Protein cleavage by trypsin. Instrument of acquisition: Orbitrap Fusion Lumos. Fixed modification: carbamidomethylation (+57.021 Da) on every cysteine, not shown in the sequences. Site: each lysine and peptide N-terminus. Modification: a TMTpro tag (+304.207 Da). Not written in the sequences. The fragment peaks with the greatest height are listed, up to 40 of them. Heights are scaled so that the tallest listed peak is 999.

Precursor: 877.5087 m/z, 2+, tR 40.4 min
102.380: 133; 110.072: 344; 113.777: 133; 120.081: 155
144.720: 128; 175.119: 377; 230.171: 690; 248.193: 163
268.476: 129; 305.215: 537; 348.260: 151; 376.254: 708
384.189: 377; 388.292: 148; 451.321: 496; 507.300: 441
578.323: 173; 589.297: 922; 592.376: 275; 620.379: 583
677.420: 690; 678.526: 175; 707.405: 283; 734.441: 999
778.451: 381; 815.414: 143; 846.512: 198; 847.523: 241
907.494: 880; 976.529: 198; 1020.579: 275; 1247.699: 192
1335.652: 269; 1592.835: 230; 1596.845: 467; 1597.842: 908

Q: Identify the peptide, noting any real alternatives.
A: AMLSAELGPEK - 99%

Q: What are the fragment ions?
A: 305.215 (intact tag); 348.260 (a1+); 376.254 (b1+); 451.321 (y1+); 507.300 (b2+); 620.379 (b3+); 677.420 (y3+); 707.405 (b4+); 734.441 (y4+); 778.451 (b5+); 847.523 (y5+); 907.494 (b6+); 1020.579 (b7+)

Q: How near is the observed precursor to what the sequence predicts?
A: From the calculated m/z, 877.5043, an error of +5.0 ppm follows.

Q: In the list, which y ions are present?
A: y1, y3, y4 and y5.

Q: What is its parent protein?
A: Ras and Rab interactor 1 (Rin1, Q921Q7), residues 400 to 410.